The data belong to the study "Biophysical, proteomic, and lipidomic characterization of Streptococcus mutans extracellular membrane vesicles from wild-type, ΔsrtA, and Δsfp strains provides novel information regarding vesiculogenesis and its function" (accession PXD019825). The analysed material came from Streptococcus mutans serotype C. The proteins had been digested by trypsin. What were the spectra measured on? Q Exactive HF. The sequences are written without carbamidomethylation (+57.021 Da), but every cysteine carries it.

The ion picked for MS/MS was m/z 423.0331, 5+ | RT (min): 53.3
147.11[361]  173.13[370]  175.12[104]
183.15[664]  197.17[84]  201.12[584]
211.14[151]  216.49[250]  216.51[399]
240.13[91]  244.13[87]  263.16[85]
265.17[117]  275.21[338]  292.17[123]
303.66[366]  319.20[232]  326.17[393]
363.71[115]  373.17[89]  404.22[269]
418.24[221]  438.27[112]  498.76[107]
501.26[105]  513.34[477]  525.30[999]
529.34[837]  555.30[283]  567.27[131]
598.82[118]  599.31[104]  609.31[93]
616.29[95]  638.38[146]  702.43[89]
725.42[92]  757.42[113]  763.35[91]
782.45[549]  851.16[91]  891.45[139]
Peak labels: 147.11 [y1]; 263.16 [y4^2]; 275.21 [y2]; 326.17 [internal PID]; 373.17 [b7-H2O^2]; 438.27 [y3]; 525.30 [y4]; 638.38 [y5]; 725.42 [y6]; 763.35 [b7]; 782.45 [y7]; 891.45 [b8]
Candidate: FDKDSGLKPIDIGSISYKK
Probability: 0.99
Modifications: none; Formula: C96H155N23O30; Monoisotopic mass: 2110.1310 Da; Mass error: -0.9 ppm; Backbone bonds with an ion: 9 of 18; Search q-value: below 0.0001; Protein: LTA synthase family protein (IGS65_004215, A0AAX1K4M8); Protein positions: 642-660; Species: Streptococcus mutans; Measured neutral mass: 2110.129 Da